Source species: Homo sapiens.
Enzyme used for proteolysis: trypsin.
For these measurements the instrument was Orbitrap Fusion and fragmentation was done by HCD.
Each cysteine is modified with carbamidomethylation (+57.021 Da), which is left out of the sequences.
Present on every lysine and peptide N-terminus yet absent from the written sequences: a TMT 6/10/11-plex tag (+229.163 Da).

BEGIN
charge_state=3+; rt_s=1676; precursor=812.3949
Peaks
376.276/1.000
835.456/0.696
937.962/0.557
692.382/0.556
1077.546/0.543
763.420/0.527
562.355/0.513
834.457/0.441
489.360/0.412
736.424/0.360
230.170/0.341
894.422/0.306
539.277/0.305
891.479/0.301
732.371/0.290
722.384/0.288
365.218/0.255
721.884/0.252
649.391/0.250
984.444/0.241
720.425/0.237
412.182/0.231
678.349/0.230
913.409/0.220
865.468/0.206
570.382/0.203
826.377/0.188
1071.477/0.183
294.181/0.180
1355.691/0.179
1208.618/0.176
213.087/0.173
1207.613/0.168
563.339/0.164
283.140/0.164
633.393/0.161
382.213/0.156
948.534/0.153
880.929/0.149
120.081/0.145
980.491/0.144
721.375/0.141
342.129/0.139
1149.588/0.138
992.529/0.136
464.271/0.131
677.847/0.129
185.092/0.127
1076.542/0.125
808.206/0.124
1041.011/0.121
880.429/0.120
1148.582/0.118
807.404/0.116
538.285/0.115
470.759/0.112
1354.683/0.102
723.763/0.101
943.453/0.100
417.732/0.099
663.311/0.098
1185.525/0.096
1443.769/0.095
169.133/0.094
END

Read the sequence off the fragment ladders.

The precursor at m/z 812.3949, charge 3+, has a neutral mass of 2434.163 Da.

y ions read from the C-terminal end; the starting point is water plus a proton (19.018):
y1 376.276: +357.258 = K(+229.16)
y2 562.355: +186.079 = W
y3 633.393: +71.038 = A
y4 720.425: +87.032 = S
y5 835.456: +115.031 = D
y6 948.534: +113.078 = L/I
What is left from the last y ion to MH+: 1486.64 = residues not identified by this step

From the N-terminus, the b series, with one proton (1.007) as its origin:
b? 663.311: +662.304 = residues not identified by this step
b? 826.377: +163.066 = Y
b? 913.409: +87.032 = S
b? 984.444: +71.035 = A
b? 1071.477: +87.033 = S
b? 1185.525: +114.048 = N

Across the two ladders, b 1185.525 to the complement of y 948.534: 302.12 = residues not identified by this step

That gives <gap 662.304>YSASN<gap 302.12>LDSAWK; these steps do not settle the rest. I and L are not distinguished.

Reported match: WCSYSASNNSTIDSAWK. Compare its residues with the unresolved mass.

(tmt)-WC(cam)S weighs 662.305, for the gap of 662.304.
NST weighs 302.123, for the gap of 302.12.
Calculated mass 2434.163 Da; observed 2434.163 Da.

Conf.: very high
Fragment matches: 376.276 y(1); 562.355 y(2); 633.393 y(3); 720.425 y(4); 835.456 y(5); 948.534 y(6); 663.311 b(3); 826.377 b(4); 913.409 b(5); 984.444 b(6); 1071.477 b(7); 1185.525 b(8); 230.170 intact tag